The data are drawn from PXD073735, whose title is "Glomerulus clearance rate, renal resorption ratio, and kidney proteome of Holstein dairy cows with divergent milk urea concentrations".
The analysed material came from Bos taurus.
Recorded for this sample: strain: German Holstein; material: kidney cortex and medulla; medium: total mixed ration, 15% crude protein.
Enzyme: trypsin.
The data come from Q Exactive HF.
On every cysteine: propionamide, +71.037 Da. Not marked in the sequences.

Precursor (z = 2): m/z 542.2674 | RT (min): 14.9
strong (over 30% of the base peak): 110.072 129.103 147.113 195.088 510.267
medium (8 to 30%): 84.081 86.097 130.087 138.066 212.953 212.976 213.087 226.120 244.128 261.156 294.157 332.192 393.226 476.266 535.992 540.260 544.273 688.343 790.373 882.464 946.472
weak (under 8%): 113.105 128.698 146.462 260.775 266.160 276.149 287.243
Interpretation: HGVVM(ox)PDANK
Conf.: very strong
Modifications: oxidation on M5
Chemical formula: C45H74N14O15S
Monoisotopic mass: 1082.5179 Da
Mass error: +2.2 ppm
Share of listed intensity explained: 83%
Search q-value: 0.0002
Protein: Methylmalonate-semialdehyde/malonate-semialdehyde dehydrogenase [acylating], mitochondrial (ALDH6A1, Q07536)
Location: 291-300
Protein's organism: Bos taurus
Observed mass: 1082.520 Da
Peptide ends: one end was not made by the enzyme
Residues whose order the peaks leave open: P6-D7
Peaks accounted for:
84.081 K-17 immonium
110.072 H immonium
129.103 y(1)-18
130.087 y(1)-17
147.113 y(1)
195.088 b(2)
213.087 int. PD
244.128 y(2)-17
261.156 y(2)
266.160 a(3)
276.149 b(3)-18
294.157 b(3)
332.192 y(3)
393.226 b(4)
510.267 precursor-64(2+)
540.260 b(5)
544.273 y(5)
688.343 b(7)-64
790.373 y(7)
882.464 y(9)-64
946.472 y(9)